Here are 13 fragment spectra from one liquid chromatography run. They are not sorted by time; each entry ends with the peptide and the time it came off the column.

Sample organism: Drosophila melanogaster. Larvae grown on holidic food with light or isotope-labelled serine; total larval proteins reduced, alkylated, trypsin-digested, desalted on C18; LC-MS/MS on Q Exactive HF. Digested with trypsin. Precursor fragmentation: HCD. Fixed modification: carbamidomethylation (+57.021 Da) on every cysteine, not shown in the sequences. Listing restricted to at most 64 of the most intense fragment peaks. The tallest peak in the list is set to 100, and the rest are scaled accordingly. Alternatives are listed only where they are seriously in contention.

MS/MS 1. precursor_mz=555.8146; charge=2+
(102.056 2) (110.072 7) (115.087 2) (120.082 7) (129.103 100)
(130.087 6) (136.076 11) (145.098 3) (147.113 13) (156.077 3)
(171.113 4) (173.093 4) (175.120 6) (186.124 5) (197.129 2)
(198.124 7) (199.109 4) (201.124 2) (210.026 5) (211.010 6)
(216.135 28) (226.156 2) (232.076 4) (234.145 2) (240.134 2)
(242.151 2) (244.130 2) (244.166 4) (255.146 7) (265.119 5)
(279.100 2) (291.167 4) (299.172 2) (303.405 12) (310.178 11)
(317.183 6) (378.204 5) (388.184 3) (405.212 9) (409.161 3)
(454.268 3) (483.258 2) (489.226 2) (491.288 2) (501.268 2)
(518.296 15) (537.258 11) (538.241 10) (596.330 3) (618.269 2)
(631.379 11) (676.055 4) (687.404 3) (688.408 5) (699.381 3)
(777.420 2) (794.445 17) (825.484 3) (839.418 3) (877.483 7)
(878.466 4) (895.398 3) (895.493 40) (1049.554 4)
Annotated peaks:
mz,ion
129.103,y1-H2O
130.087,y1-NH3
136.076,imm. Y
147.113,y1
198.124,b2-H2O
199.109,b2-NH3
216.135,b2
234.145,y2
265.119,int TY
291.167,y3
299.172,b3-H2O
317.183,b3
378.204,int TYI
388.184,y4-NH3
405.212,y4
491.288,int TYIL
501.268,y5-NH3
518.296,y5
631.379,y6
688.408,b6-H2O
777.420,y7-NH3
794.445,y7
877.483,b8
878.466,y8-NH3
895.493,y8
Match: SKTYILNGSK
Estimated confidence: confident
Retention time: 53.7 min

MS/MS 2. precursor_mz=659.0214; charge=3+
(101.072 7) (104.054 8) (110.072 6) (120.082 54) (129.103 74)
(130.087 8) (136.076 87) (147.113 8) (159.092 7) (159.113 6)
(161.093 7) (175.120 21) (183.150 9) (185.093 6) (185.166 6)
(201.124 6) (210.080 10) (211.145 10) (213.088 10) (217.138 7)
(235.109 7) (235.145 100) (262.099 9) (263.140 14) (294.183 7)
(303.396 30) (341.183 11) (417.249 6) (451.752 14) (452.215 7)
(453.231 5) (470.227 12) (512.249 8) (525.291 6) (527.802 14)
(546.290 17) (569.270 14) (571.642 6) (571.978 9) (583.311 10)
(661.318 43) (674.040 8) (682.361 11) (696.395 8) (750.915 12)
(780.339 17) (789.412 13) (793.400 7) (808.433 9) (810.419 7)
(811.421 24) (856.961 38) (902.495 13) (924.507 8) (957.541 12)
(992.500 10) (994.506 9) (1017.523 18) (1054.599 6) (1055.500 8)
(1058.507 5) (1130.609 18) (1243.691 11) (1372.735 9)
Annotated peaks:
mz,ion
136.076,imm. Y
175.120,y1
185.093,int PD-CO
213.088,int PD
235.145,a2
263.140,b2
341.183,int PDK
417.249,y3
451.752,y7 2+
470.227,int PDKE
546.290,y4
571.642,y14 3+
571.978,y14 3+ isotope
583.311,int PDKEL
661.318,y5
696.395,int PDKELL
750.915,y12 2+
789.412,y6
808.433,y13 2+
856.961,y14 2+
902.495,y7
1017.523,y8
1130.609,y9
1243.691,y10
1372.735,y11
Match: YVPDKELLDLKDELER
Estimated confidence: confident
Retention time: 115.4 min

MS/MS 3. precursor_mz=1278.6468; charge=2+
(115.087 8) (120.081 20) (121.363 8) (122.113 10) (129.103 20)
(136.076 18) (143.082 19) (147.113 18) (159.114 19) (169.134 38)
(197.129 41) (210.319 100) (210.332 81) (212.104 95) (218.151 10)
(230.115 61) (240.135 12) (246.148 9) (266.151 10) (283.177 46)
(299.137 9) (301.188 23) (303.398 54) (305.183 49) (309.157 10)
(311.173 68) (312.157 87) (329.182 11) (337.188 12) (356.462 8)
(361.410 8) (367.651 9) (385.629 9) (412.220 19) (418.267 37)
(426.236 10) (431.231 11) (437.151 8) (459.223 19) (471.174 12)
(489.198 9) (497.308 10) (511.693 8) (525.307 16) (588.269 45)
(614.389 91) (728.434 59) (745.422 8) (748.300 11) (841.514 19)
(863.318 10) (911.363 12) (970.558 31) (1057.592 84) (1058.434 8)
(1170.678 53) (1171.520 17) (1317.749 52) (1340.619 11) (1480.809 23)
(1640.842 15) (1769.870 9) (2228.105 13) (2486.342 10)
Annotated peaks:
mz,ion
115.087,a2
120.081,imm. F
129.103,y1-H2O
136.076,imm. Y
143.082,b2
147.113,y1
169.134,int VP-CO
197.129,int VP
212.104,b3-H2O
218.151,y2
230.115,b3
301.188,a4
305.183,y3
311.173,b4-H2O
312.157,int PVD
329.182,b4
418.267,y4
426.236,b5
437.151,int FEC
459.223,int PVDF
471.174,int CYF
497.308,a6
525.307,b6
588.269,int PVDFE
614.389,y6
728.434,y7
748.300,int PVDFEC
841.514,y8
970.558,y9
1057.592,y10
1170.678,y11
1317.749,y12
1480.809,y13
1640.842,y14
1769.870,y15
2228.105,y19
Match: AASVPVDFECYFLSEINPVLSAK
Estimated confidence: confident
Retention time: 144.1 min

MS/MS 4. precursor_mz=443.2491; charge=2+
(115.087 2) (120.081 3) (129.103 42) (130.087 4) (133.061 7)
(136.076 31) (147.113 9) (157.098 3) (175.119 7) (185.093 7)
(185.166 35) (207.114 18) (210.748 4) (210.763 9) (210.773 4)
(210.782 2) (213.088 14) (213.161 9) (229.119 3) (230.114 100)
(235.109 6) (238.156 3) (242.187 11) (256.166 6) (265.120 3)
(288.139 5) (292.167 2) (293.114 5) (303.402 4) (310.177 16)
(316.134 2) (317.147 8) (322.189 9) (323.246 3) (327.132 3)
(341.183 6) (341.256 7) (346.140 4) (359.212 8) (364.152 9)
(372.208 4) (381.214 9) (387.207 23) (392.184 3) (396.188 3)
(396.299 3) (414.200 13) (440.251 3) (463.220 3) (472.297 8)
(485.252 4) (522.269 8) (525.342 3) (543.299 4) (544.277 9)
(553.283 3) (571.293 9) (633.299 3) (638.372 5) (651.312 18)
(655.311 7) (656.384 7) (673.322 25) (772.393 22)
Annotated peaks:
mz,ion
133.061,y1
213.088,y2-NH3
230.114,y2
242.187,b2
316.134,int MPS
317.147,y3
323.246,b3-H2O
341.256,b3
359.212,int KVM
396.188,y4-H2O
414.200,y4
472.297,b4
638.372,b6-H2O
656.384,b6
Match: IKVMPSPN
Estimated confidence: confident
Retention time: 62.8 min

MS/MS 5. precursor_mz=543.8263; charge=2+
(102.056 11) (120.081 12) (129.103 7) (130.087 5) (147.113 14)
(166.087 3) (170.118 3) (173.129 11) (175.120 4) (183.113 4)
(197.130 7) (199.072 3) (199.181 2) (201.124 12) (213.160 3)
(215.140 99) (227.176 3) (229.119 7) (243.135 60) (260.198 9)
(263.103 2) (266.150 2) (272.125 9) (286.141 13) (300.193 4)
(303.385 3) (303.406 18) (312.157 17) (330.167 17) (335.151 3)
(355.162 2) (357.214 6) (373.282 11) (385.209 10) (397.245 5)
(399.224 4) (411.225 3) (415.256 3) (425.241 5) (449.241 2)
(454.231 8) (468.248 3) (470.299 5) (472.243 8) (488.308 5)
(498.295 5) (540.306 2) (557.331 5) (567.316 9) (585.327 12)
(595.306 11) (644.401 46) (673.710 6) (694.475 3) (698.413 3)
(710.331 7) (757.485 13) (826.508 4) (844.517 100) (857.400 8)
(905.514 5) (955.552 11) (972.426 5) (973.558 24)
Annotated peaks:
mz,ion
102.056,imm. E
129.103,y1-H2O
130.087,y1-NH3
147.113,y1
173.129,int SL-CO
183.113,int SL-H2O
199.181,int LI-CO
201.124,int SL
213.160,int LV
215.140,a2
227.176,int LI
229.119,int DL
243.135,b2
260.198,y2
272.125,int VGD
286.141,int GDL
300.193,int SLV
312.157,b3-H2O
330.167,b3
357.214,int SLVG
373.282,y3
385.209,int LVGD
399.224,int GDLI
425.241,b4-H2O
470.299,y4-H2O
488.308,y4
644.401,y6
757.485,y7
826.508,y8-H2O
844.517,y8
955.552,y9-H2O
973.558,y9
Match: LESLVGDLIK
Estimated confidence: confident
Retention time: 119.9 min

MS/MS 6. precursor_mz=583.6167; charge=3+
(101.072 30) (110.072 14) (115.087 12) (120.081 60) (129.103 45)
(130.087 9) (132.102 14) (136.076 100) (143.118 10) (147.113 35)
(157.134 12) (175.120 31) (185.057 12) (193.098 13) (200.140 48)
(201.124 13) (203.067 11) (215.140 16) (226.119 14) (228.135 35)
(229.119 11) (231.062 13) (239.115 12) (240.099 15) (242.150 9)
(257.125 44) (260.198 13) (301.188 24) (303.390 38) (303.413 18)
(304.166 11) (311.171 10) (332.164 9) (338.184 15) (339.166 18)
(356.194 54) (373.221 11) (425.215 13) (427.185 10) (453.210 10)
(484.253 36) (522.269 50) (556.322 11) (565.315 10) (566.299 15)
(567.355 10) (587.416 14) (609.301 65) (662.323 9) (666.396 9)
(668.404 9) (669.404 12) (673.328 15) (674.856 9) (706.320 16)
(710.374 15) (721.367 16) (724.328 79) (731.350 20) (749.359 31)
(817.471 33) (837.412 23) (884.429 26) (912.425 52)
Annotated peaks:
mz,ion
136.076,imm. Y
175.120,y1
338.184,y2
425.215,y3
522.269,y4
609.301,y5
662.323,b6
721.367,a7
724.328,y6
731.350,b7-H2O
749.359,b7
837.412,y7
884.429,a8
912.425,b8
Match: ASRPYSSYLDSPSYR
Estimated confidence: confident
Retention time: 81.1 min

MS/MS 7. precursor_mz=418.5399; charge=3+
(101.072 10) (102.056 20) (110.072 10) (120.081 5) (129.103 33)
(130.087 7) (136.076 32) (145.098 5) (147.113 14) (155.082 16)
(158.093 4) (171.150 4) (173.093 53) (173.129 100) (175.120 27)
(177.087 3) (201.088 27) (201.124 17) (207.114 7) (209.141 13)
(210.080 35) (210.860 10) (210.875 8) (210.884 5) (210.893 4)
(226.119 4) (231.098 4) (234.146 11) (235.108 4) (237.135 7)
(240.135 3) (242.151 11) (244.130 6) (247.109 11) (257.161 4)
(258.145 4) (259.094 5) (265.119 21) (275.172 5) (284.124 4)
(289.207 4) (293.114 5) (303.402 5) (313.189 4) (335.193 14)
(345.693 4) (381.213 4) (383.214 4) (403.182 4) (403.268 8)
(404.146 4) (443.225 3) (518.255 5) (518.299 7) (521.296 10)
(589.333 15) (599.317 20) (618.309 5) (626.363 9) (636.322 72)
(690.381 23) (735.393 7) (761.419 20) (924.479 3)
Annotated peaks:
mz,ion
101.072,imm. Q
102.056,imm. E
129.103,y1-H2O
130.087,y1-NH3
136.076,imm. Y
147.113,y1
173.093,a2
201.088,b2
226.119,int ATA-H2O
244.130,int ATA
257.161,y2-H2O
258.145,y2-NH3
275.172,y2
345.693,y6 2+
381.213,y7 2+
403.268,y3
443.225,int ADKQ
518.299,y4
589.333,y5
690.381,y6
761.419,y7
924.479,y8
Match: AEEYATADKQK
Estimated confidence: confident
Retention time: 39.0 min

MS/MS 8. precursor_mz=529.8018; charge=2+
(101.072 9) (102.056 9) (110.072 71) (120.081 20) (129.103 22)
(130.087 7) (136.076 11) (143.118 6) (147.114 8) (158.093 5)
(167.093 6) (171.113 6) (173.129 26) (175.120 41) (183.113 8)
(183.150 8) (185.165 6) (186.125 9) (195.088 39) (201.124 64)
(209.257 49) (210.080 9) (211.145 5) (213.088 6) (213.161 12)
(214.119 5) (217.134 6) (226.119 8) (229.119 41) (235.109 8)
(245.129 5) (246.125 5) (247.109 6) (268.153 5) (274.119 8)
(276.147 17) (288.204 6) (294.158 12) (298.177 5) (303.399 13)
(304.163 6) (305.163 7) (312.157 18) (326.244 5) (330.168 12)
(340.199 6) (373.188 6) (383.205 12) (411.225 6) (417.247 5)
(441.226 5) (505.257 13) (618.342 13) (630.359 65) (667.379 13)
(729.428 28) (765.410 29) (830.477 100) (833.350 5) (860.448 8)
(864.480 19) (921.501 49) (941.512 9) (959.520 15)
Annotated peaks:
mz,ion
102.056,imm. E
158.093,y1-NH3
175.120,y1
201.124,a2
229.119,b2
304.163,y2
312.157,b3-H2O
330.168,b3
411.225,b4-H2O
417.247,y3
630.359,y5
729.428,y6
830.477,y7
941.512,y8-H2O
959.520,y8
Match: VETVVNIER
Estimated confidence: fairly confident
Retention time: 74.5 min

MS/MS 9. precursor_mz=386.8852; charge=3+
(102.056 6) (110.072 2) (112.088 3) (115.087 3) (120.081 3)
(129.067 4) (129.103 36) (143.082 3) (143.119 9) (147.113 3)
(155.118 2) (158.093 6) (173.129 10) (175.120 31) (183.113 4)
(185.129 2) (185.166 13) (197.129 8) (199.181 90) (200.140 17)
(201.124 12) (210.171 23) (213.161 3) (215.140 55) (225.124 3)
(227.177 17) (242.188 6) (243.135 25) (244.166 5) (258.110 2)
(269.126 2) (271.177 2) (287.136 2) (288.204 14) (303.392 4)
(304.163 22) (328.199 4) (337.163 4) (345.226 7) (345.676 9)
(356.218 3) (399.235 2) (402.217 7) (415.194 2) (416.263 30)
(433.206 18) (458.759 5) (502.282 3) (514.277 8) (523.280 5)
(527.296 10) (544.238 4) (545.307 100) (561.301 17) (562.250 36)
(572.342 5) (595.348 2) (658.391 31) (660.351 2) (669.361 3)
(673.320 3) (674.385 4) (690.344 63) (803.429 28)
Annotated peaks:
mz,ion
102.056,imm. E
112.088,imm. R-NH3
158.093,y1-NH3
175.120,y1
215.140,a2
225.124,b2-H2O
243.135,b2
287.136,y2-NH3
304.163,y2
337.163,y5-NH3 2+
345.676,y5 2+
356.218,b3
402.217,y6 2+
415.194,y3-H2O
433.206,y3
458.759,y7 2+
514.277,y8-H2O 2+
523.280,y8 2+
544.238,y4-H2O
562.250,y4
673.320,y5-NH3
690.344,y5
803.429,y6
Match: IEIIKEEER
Estimated confidence: confident
Retention time: 63.8 min

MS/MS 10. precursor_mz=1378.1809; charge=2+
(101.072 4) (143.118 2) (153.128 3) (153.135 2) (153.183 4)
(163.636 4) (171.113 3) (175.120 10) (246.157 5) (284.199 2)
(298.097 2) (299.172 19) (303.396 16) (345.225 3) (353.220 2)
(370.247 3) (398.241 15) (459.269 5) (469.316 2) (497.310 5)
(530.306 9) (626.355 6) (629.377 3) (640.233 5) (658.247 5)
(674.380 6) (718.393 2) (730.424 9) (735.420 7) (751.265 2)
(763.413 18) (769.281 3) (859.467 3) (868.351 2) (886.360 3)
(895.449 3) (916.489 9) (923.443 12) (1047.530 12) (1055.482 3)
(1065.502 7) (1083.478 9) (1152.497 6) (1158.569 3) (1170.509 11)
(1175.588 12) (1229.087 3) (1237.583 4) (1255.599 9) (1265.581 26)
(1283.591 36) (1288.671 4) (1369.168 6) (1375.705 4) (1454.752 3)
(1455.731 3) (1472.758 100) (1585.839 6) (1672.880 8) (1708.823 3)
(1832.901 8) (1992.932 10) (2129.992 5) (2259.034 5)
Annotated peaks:
mz,ion
101.072,imm. Q
143.118,a2
171.113,b2
175.120,y1
246.157,y2
298.097,int HC
299.172,b3
345.225,y3
370.247,a4
398.241,b4
459.269,y4
469.316,a5
497.310,b5
530.306,y5
626.355,b6
629.377,y6
730.424,y7
735.420,a7
763.413,b7
859.467,y8
895.449,a8
916.489,y9
923.443,b8
1047.530,y10
1055.482,b19-NH3 2+
1065.502,y19 2+
1083.478,b9
1152.497,b10-H2O
1158.569,y11-NH3
1170.509,b10
1175.588,y11
1229.087,y22 2+
1255.599,b23 2+
1265.581,b11-H2O
1283.591,b11
1288.671,y12
1369.168,prec-H2O 2+
1375.705,y13
1454.752,y14-H2O
1455.731,y14-NH3
1472.758,y14
1585.839,y15
1672.880,y16
1708.823,b15
1832.901,y17
1992.932,y18
2129.992,y19
2259.034,y20
Match: GLQVVEHCCSIPSLQMGETVANVAR
Estimated confidence: confident
Retention time: 114.4 min

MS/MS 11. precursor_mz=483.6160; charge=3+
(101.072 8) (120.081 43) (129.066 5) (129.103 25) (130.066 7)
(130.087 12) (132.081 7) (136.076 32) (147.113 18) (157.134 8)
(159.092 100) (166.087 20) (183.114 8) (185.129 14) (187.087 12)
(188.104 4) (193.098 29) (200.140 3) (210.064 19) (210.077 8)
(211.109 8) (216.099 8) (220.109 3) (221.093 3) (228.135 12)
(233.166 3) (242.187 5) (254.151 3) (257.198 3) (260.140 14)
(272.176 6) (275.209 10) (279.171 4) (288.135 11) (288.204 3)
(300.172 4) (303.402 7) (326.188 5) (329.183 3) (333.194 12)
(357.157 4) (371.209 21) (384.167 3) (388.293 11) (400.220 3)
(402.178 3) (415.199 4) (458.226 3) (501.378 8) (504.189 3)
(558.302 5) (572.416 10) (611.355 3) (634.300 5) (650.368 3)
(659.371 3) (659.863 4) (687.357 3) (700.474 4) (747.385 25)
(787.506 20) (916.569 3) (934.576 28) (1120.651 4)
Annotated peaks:
mz,ion
101.072,imm. Q
120.081,imm. F
129.103,y1-H2O
130.087,y1-NH3
147.113,y1
157.134,int AI-CO
159.092,imm. W
185.129,int AI
188.104,int NT-CO
200.140,a2
211.109,b2-NH3
216.099,int NT
228.135,b2
242.187,int LK
257.198,y2-H2O
260.140,int TW-CO
275.209,y2
288.135,int TW
329.183,b3
384.167,int NTW-H2O
388.293,y3
400.220,int SQAI
402.178,int NTW
501.378,y4
572.416,y5
611.355,y10 2+
659.371,y11-H2O 2+
659.863,y11-NH3 2+
700.474,y6
787.506,y7
916.569,y8-H2O
934.576,y8
1120.651,y9
Match: INTWFSQAILKK
Estimated confidence: confident
Retention time: 112.7 min

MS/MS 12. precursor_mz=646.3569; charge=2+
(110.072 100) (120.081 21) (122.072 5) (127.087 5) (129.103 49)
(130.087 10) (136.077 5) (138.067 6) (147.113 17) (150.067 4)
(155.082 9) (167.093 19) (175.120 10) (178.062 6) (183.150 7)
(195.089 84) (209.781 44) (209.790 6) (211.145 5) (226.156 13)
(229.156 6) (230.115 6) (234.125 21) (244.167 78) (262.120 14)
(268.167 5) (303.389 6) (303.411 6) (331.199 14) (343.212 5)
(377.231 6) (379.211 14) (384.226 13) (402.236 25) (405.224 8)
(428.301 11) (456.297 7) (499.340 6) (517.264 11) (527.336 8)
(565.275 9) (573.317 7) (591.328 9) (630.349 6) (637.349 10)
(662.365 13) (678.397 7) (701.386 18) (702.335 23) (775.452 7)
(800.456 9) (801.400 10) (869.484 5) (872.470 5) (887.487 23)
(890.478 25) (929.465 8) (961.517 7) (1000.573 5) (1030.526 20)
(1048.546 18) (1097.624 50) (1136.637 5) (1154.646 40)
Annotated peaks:
mz,ion
110.072,imm. H
127.087,int GP-CO
129.103,y1-H2O
130.087,y1-NH3
147.113,y1
155.082,int GP
167.093,a2
183.150,int PL-CO
195.089,b2
211.145,int PL
226.156,y2-H2O
244.167,y2
268.167,int GPL
331.199,y3
377.231,a4
384.226,y4-H2O
402.236,y4
405.224,b4
517.264,y5
573.317,b6-H2O
591.328,b6
630.349,y6
637.349,prec-H2O 2+
662.365,b7
701.386,y7
775.452,b8
800.456,y8
869.484,y9-H2O
872.470,b9-H2O
887.487,y9
890.478,b9
961.517,b10
1000.573,y10
1048.546,b11
1097.624,y11
1136.637,y12-H2O
1154.646,y12
Match: HGPLSVAIDASPK
Estimated confidence: confident
Probably mixed in: NFTQVHADFGR (2+), giving y1 175.120, b2 262.120, y3 379.211, y5 565.275, y6 702.335, y7 801.400, y8 929.465
Retention time: 76.5 min

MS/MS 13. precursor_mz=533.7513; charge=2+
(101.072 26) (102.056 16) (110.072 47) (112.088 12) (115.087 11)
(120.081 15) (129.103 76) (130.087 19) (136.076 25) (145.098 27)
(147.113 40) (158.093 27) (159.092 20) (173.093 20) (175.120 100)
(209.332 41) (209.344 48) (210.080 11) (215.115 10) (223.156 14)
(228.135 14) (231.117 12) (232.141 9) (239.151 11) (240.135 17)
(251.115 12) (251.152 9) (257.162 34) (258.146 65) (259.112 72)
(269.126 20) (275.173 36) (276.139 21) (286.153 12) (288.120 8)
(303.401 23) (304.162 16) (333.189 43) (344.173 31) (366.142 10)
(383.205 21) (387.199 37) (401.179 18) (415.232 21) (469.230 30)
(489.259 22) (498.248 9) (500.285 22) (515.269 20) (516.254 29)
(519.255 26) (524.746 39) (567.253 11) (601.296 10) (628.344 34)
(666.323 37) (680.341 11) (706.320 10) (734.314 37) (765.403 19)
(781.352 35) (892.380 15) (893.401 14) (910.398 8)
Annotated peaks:
mz,ion
102.056,a1
112.088,imm. R-NH3
120.081,imm. F
158.093,y1-NH3
175.120,y1
215.115,y2-NH3
232.141,y2
269.126,b2-NH3
286.153,b2
288.120,int GET
333.189,y3
401.179,b3
469.230,y8 2+
519.255,y5
524.746,prec-H2O 2+
666.323,y6
706.320,a6
734.314,b6
781.352,y7
892.380,b8
Match: ERDFGETGR
Estimated confidence: confident
Retention time: 44.1 min